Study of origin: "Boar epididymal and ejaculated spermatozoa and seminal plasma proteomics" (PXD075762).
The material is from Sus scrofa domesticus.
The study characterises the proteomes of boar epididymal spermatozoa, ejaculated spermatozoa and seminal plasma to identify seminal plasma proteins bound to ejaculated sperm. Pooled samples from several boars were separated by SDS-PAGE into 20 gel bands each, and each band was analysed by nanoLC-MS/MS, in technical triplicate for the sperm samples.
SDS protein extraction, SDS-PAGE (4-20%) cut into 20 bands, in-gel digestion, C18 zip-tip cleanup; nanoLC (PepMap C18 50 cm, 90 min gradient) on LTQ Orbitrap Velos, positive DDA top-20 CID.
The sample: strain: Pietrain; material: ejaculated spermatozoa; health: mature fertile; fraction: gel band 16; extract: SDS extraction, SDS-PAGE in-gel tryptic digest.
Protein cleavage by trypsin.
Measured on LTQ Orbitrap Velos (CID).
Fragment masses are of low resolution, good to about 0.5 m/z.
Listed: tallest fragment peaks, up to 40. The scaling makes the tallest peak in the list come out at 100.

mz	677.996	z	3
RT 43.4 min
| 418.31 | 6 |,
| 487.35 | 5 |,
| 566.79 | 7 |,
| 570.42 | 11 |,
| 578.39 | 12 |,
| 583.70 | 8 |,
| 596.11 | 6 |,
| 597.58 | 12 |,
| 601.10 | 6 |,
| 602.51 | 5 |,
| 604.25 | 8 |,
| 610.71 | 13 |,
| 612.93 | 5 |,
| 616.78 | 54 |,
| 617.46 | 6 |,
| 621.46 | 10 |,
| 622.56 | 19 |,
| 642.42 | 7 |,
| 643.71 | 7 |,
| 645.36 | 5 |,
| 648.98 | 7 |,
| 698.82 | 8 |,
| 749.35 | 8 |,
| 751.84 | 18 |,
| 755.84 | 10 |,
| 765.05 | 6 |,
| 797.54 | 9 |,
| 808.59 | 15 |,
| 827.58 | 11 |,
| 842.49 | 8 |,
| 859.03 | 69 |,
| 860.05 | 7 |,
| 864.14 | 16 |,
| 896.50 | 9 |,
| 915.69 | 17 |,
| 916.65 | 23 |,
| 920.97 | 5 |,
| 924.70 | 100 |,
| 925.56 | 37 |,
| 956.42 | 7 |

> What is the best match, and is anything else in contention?
ALMTNC[Carbamidomethyl]VWTIEM[Oxidation]KPGHK 0.95

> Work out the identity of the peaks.
924.70 = y15^2 | 859.03 = y14^2 | 616.78 = y15^3 | 751.84 = y12^2 | 808.59 = y13^2 | 842.49 = y7 | 612.93 = y10-H2O^2